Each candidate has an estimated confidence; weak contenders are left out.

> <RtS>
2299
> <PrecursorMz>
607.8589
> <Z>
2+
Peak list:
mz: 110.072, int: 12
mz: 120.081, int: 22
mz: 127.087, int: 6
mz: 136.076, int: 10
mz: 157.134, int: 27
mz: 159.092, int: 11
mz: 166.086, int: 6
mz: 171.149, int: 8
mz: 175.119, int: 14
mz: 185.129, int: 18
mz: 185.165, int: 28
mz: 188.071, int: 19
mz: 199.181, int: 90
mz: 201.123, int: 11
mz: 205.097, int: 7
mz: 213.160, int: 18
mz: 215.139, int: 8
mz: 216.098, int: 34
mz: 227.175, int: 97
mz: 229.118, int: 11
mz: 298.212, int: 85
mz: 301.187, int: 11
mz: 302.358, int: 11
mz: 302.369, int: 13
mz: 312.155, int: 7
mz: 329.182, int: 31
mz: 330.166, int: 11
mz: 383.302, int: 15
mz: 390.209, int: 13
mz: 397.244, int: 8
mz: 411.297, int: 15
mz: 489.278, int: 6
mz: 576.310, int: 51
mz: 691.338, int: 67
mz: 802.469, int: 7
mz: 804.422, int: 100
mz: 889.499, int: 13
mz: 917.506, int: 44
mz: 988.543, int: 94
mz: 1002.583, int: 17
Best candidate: LLAILDSVSQR
Reliability: 0.99
Not ruled out: none
Elemental formula: C53H95N15O17; Monoisotopic mass: 1213.7030 Da; Mass error: +0.2 ppm; Matched intensity: 74%; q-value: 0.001; Order taken from the database: S9-Q10
Identified fragments:
internal LA-CO: 157.134
y1: 175.119
internal LA: 185.129
a2: 199.181
internal LD-CO: 201.123
internal SQ: 216.098
b2: 227.175
internal LD: 229.118
b3: 298.212
a4: 383.302
y3: 390.209
b4: 411.297
y4: 489.278
y5: 576.310
y6: 691.338
y7: 804.422
y8: 917.506
y9: 988.543

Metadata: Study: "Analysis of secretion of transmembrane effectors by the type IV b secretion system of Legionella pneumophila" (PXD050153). The sample comes from Legionella pneumophila. The proteins underwent trypsin digestion. Acquisition: HCD on Q Exactive.